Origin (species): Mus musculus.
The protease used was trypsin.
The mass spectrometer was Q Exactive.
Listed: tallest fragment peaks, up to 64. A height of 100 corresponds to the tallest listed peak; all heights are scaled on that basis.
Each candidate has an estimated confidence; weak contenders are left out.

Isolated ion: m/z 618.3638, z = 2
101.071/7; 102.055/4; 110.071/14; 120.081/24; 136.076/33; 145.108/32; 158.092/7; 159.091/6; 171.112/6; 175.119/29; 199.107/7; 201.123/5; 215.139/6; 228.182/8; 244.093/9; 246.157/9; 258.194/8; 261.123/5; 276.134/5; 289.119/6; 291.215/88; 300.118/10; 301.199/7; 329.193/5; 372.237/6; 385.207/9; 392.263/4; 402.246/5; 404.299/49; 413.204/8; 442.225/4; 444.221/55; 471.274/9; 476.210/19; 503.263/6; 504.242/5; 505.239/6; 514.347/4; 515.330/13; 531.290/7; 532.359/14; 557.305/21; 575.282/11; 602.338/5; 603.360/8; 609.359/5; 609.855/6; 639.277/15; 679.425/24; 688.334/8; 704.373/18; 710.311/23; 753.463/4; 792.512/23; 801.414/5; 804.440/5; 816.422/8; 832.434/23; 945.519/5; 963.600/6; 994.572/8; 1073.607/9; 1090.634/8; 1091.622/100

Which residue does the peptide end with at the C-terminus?
Lysine, K.

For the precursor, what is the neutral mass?
Taking the proton mass 1.00728 off the m/z and then multiplying by 2 gives 1234.713 Da.

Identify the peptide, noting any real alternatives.
(+144.10)-PSDIFQLK(+144.10) 99%

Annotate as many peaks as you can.
291.215 [y1], 404.299 [y2], 532.359 [y3], 679.425 [y4], 792.512 [y5], 994.572 [y7], 329.193 [b2], 444.221 [b3], 557.305 [b4], 704.373 [b5], 832.434 [b6], 945.519 [b7], 514.347 [y3-H2O], 515.330 [y3-NH3], 301.199 [a2], 804.440 [a6], 609.359 [precursor-H2O(2+)], 609.855 [precursor-NH3(2+)], 276.134 [FQ internal], 504.242 [DIFQ internal], 101.071 [Q immonium], 120.081 [F immonium], 145.108 [intact tag]

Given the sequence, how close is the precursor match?
theoretical_mz=618.3655; error=-2.8 ppm.

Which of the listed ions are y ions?
y1, y2, y3, y4, y5 and y7.

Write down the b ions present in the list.
b2, b3, b4, b5, b6 and b7.

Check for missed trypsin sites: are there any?
No site was missed.